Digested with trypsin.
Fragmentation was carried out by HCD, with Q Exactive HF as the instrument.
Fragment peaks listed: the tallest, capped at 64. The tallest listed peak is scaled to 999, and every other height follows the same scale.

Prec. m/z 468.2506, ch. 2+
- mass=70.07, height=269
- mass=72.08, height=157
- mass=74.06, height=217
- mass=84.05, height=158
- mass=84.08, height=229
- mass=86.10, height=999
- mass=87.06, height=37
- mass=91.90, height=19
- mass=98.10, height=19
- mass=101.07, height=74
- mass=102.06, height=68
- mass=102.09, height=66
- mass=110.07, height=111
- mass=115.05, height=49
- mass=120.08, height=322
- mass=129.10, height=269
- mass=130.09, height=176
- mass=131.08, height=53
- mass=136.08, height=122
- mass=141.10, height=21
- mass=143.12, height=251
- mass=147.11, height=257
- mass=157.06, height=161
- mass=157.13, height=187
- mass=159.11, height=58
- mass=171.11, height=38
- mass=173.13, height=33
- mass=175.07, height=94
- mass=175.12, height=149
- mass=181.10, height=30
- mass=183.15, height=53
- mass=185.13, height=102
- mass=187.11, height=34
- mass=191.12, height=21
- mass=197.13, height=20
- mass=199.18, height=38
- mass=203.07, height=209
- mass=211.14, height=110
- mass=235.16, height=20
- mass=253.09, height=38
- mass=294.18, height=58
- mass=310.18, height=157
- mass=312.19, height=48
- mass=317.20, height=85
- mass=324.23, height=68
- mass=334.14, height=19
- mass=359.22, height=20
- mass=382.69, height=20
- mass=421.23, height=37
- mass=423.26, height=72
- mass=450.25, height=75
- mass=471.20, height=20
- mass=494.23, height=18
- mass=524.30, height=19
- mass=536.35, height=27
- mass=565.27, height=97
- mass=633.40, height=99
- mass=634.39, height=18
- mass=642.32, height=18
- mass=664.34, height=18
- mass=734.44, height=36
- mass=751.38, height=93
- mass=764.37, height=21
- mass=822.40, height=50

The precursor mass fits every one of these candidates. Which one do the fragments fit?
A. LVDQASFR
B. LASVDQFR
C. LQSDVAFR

B
The matched b and y ions number 2 for A, 7 for B and 2 for C.

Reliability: very high
Peaks accounted for:
  72.08 imm V
  84.05 imm Q-NH3
  86.10 imm L/I
  101.07 imm Q
  120.08 imm F
  157.13 a2
  175.12 y1
  185.13 b2
  450.25 y3
  565.27 y4
  664.34 y5
  751.38 y6
  822.40 y7